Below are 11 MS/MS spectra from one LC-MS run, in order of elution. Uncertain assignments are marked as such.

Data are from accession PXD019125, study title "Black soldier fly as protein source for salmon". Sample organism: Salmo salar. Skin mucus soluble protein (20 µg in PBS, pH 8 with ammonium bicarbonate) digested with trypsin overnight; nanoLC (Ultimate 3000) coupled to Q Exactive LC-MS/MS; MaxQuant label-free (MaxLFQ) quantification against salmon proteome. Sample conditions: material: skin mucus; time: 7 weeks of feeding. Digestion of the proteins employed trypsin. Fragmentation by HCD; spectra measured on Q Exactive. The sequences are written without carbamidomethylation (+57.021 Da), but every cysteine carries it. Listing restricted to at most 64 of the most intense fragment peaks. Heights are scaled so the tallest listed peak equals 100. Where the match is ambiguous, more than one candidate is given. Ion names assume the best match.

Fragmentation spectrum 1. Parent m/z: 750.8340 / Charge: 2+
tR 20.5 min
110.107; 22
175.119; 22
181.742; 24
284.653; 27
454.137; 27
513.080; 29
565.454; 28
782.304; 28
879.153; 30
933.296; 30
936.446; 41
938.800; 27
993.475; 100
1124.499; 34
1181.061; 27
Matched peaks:
175.119  y1
936.446  y10
993.475  y11
1124.499  y12
Candidate sequences:
* SGGSSMGGGMGGSTTIR as its M+1 isotope (90%)
Taxon: Salmo salar
Residues the ladder does not order: S1-S5, G8-I16

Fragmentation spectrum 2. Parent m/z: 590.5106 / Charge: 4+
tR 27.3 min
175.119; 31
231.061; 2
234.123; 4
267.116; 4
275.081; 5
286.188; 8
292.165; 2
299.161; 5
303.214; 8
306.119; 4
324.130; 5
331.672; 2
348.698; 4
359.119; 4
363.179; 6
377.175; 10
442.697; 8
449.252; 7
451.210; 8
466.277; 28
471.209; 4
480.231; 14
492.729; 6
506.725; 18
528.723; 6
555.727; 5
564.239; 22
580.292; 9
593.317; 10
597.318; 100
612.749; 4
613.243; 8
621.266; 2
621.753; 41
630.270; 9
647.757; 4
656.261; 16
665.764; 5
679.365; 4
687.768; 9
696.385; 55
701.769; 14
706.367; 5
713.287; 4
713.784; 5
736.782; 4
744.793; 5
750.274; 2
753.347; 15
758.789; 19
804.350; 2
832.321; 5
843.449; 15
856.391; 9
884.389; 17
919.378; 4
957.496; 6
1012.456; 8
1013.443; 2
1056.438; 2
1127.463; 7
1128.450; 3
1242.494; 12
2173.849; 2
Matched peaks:
175.119  y1
303.214  y2
466.277  y3
597.318  y4
299.161  y4^2
696.385  y5
348.698  y5^2
843.449  y6
957.496  y7
324.130  b3
480.231  b4
593.317  b5
753.347  b6
377.175  b6^2
884.389  b7
442.697  b7^2
506.725  b8^2
1127.463  b9
564.239  b9^2
1242.494  b10
621.753  b10^2
701.769  b11^2
758.789  b12^2
832.321  b13^2
286.188  y2-NH3
449.252  y3-NH3
580.292  y4-NH3
679.365  y5-NH3
306.119  b3-H2O
555.727  b9-NH3^2
612.749  b10-H2O^2
613.243  b10-NH3^2
750.274  b12-NH3^2
856.391  a7
231.061  int(DD)
275.081  int(CN)
292.165  int(YK)
359.119  int(QDD)
Candidate sequences:
* DAHRLCMQDDCNFVMYKR (75%)

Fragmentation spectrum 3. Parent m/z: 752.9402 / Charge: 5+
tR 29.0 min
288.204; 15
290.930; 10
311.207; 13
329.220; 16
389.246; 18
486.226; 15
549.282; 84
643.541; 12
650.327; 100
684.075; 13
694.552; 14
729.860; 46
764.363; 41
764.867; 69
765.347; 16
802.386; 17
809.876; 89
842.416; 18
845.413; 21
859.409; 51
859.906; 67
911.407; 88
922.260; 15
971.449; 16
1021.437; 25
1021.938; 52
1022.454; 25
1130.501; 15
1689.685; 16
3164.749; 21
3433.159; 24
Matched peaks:
288.204  y2
389.246  y3
549.282  y4
650.327  y5
911.407  y7
1021.437  y18^2
329.220  b3
729.860  b12^2
809.876  b13^2
859.409  b14^2
311.207  b3-H2O
859.906  b14^2 isotope
1021.938  y18^2 isotope
Candidate sequences:
* SKLECPVFRPEDCVPGTEKTDANGCCTTCTLR as its M+2 isotope (60%)
* SKLECPVFRPEDCVPGTEKTDAN[Deamidated]GCCTTCTLR as its M+1 isotope (25%)
Either deamidation, or the instrument picked a heavier isotope.

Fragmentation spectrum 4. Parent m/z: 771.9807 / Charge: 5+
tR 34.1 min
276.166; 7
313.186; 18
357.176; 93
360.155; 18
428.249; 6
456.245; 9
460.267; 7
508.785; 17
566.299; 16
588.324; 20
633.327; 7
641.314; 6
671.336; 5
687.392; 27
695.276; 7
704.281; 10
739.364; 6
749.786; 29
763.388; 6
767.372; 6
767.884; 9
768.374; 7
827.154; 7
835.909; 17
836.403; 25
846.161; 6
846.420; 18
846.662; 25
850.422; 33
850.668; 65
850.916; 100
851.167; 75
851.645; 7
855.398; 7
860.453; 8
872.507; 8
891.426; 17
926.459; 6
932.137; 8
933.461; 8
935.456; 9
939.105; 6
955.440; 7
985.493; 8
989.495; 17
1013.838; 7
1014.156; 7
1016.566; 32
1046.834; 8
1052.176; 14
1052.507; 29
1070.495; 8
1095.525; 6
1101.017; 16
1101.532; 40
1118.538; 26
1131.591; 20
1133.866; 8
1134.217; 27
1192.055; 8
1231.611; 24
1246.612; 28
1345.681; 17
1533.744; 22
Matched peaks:
460.267  y3
588.324  y4
687.392  y5
872.507  y7
1016.566  y9
508.785  y9^2
1131.591  y10
566.299  y10^2
1246.612  y11
1345.681  y12
1533.744  y14
767.372  y14^2
835.909  y15^2
935.456  y17^2
1101.017  y20^2
932.137  y25^3
1013.838  y28^3
1052.176  y29^3
357.176  b3
456.245  b4
428.249  y7-NH3^2
891.426  y16-NH3^2
926.459  y17-H2O^2
360.155  int(PFD)
836.403  y15^2 isotope
1052.507  y29^3 isotope
Candidate sequences:
* VEQVPFDSSALHTNKTMVAQHGMVDDGSGKVQVWR as its M+2 isotope (90%)
* VEQVPFDSSALHTN[Deamidated]KTMVAQHGMVDDGSGKVQVWR as its M+1 isotope (5%)
Either deamidation, or the instrument picked a heavier isotope.
Taxon: Salmo salar
Residues the ladder does not order: V1-Q3, P5-F6, S8-A10, L11-K15, T16-V18, A19-Q20, G22-M23, G27-S28, G29-K30, V33-R35

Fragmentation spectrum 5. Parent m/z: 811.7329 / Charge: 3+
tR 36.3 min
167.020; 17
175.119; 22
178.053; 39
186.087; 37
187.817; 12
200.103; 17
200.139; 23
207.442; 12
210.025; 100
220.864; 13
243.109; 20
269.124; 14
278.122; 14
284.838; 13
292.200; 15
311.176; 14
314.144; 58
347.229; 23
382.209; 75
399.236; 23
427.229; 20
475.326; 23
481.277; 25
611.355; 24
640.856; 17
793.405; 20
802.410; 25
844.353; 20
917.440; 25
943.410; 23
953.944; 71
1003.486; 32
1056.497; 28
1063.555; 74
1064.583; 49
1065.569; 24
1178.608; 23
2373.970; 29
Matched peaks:
347.229  y3
475.326  y4
1063.555  y9
1178.608  y10
953.944  y16^2
1003.486  y17^2
200.103  b3
314.144  b4
427.229  b5
793.405  b9-NH3
399.236  a5
243.109  int(GAN)
Candidate sequences:
* AGANIVGINCHFDPMTCVKTVK as its M+1 isotope (90%)
Taxon: Salmo salar
Residues the ladder does not order: A1-A3, G7-F12, P14-V18, T20-K22

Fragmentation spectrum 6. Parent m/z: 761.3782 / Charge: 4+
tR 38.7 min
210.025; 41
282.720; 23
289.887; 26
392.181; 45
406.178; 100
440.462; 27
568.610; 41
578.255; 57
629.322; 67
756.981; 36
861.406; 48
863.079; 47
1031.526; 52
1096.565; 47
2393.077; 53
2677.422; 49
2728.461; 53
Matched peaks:
629.322  y5
1031.526  y9
406.178  b6^2
578.255  b9^2
Candidate sequences:
* RMEQEHMVNWVEKN[Deamidated]VVTSITPQQEK as its M+1 isotope (30%)
* RMEQEHMVNWVEKNVVTSITPQQEK as its M+2 isotope (25%)
Either deamidation, or the instrument picked a heavier isotope.

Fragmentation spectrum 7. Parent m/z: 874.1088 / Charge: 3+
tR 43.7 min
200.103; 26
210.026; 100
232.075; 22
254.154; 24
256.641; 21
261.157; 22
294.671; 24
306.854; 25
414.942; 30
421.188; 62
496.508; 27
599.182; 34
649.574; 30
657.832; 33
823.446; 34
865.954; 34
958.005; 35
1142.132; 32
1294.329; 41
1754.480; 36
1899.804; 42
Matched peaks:
261.157  y3
421.188  y4
865.954  y17^2
958.005  y19^2
200.103  b2
Candidate sequences:
* QAVDQYLAAIEQAKQQGGTVVCGGK as its M+1 isotope (55%)

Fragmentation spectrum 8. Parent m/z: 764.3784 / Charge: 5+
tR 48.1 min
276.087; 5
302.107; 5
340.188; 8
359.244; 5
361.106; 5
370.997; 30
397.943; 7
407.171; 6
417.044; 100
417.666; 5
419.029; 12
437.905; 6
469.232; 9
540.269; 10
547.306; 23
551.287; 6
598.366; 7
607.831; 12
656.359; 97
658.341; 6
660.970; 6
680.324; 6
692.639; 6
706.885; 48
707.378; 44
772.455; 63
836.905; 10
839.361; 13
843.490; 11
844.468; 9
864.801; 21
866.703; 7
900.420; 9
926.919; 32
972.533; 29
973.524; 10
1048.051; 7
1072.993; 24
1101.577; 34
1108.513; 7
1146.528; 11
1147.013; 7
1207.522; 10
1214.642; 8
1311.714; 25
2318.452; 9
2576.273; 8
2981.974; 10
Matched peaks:
359.244  y3
547.306  y5
772.455  y7
843.490  y8
972.533  y9
1101.577  y10
551.287  y10^2
1214.642  y11
607.831  y11^2
1311.714  y12
656.359  y12^2
437.905  y12^3
706.885  y13^2
839.361  b7
926.919  b17^2
1072.993  b19^2
1146.528  b20^2
340.188  int(PLE)
469.232  int(PLEE)
540.269  int(PLEEA)
Candidate sequences:
* VDKSDYMVGSYGPRPAEYEFLTPLEEAPKGMLAR as its M+1 isotope (90%)
Residues the ladder does not order: V1-M7, V8-E17, Y18-E19, P28-K29, G30-M31, L32-R34

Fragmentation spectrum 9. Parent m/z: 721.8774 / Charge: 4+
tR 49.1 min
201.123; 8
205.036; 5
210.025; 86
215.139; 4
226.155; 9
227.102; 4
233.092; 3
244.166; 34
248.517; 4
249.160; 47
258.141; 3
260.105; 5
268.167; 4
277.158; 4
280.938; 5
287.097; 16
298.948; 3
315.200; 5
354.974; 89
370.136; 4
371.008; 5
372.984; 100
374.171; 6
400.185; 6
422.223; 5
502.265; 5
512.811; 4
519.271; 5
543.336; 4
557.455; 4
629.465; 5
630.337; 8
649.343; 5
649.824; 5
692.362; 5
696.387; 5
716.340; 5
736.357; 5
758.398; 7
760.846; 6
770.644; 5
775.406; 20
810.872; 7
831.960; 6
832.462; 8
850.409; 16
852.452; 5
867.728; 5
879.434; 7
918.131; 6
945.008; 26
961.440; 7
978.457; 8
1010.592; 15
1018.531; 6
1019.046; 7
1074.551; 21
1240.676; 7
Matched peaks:
244.166  y2
315.200  y3
1010.592  y9
1240.676  y11
831.960  y14^2
945.008  y16^2
630.337  y16^3
1018.531  y17^2
277.158  b2
226.155  y2-H2O
249.160  a2
268.167  int(VAP)
287.097  int(GGGD)
374.171  int(FPE)
502.265  int(PEFK)
832.462  y14^2 isotope
Candidate sequences:
* LYGGGDLTAFPEFKFTEPKLEEVAPK as its M+1 isotope (45%)
* LYGGGDITAFPEFKFTEPKLEEVAPK as its M+1 isotope (45%)
Leucine and isoleucine cannot be told apart here.

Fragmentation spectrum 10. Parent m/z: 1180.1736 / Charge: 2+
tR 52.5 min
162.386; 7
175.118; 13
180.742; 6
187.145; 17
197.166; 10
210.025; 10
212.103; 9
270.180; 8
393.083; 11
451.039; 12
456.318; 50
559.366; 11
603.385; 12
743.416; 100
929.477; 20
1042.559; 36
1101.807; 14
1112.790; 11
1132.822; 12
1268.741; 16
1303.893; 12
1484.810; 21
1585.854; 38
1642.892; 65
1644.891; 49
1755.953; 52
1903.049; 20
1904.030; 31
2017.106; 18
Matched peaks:
175.118  y1
743.416  y7
929.477  y9
1042.559  y10
1268.741  y12
1484.810  y14
1585.854  y15
1642.892  y16
1755.953  y17
1903.049  y18
456.318  b4
603.385  b5
187.145  a2
Candidate sequences:
* TIKLFLGTSELILADGNAQVVR as its M+1 isotope (90%)
Taxon: Salmo salar
Residues the ladder does not order: T1-L4, S9-E10, A14-D15, G16-V21

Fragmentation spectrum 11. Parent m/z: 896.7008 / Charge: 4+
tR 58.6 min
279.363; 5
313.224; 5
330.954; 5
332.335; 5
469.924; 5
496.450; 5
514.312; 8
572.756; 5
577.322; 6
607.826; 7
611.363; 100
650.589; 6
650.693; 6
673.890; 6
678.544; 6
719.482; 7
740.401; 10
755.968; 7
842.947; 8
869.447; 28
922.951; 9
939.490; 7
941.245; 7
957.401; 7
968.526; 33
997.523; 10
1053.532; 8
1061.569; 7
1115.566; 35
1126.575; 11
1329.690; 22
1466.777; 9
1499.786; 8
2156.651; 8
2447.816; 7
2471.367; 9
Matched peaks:
514.312  y4
611.363  y5
740.401  y6
869.447  y7
968.526  y8
1115.566  y9
607.826  y10^2
1329.690  y11
1499.786  y13
842.947  y16^2
922.951  y17^2
997.523  b10
577.322  b11^2
1466.777  b14
Candidate sequences:
* GGIIDEDALLRALESGQCGGAGLDVFVEEPPKNR as its M+1 isotope (85%)
Taxon: Salmo salar
Residues the ladder does not order: G1-L10, A12-E14, S15-Q17, G19-A21, G22-L23, P31-R34